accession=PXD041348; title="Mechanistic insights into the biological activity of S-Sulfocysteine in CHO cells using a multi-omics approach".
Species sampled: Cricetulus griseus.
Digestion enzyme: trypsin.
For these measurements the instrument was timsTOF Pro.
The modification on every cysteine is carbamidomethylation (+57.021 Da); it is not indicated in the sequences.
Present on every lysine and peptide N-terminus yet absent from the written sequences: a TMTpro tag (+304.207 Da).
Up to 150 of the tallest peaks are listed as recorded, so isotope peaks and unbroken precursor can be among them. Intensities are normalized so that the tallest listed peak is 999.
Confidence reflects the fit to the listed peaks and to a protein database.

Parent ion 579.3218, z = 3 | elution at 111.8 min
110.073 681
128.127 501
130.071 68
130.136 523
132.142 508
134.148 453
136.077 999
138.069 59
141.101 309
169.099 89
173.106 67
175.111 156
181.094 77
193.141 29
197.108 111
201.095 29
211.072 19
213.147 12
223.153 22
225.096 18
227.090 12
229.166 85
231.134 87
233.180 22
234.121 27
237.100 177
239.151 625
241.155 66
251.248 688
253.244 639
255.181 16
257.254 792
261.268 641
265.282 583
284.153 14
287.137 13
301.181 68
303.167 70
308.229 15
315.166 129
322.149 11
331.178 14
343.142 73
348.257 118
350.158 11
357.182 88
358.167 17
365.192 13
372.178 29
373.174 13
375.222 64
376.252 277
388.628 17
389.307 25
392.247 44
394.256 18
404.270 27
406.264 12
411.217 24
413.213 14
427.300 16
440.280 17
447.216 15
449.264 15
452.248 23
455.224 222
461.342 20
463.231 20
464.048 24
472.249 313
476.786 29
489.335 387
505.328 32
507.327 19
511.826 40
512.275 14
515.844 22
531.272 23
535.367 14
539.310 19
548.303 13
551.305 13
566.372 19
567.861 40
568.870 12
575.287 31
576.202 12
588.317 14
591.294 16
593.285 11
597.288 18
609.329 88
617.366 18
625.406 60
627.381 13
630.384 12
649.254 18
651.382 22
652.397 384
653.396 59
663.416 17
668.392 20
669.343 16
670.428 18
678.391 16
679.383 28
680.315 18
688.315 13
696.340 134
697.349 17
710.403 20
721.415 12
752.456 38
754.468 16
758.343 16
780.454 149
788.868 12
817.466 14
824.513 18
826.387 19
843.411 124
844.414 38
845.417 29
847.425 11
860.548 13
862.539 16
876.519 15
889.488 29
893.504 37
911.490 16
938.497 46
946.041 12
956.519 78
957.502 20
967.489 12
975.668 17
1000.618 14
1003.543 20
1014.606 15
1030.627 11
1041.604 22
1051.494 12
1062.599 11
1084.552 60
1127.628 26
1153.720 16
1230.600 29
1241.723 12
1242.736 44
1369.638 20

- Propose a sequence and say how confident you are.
  ALYQLFSHPAER - 0.99

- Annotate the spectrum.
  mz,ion
472.249,y4
696.340,y6
843.411,y7
1084.552,y9
376.252,b1
489.335,b2
652.397,b3
780.454,b4
1127.628,b7
287.137,y2-NH3
357.182,y3-H2O
358.167,y3-NH3
455.224,y4-NH3
591.294,y5-H2O
826.387,y7-NH3
1230.600,y10-NH3
876.519,b5-NH3
348.257,a1
461.342,a2
752.456,a4
322.149,internal SHP
110.073,immonium H
136.077,immonium Y
128.127,reporter
130.136,reporter
132.142,reporter
134.148,reporter
653.396,b3 isotope
697.349,y6 isotope
844.414,y7 isotope
845.417,y7 2nd isotope

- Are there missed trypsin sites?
  None present.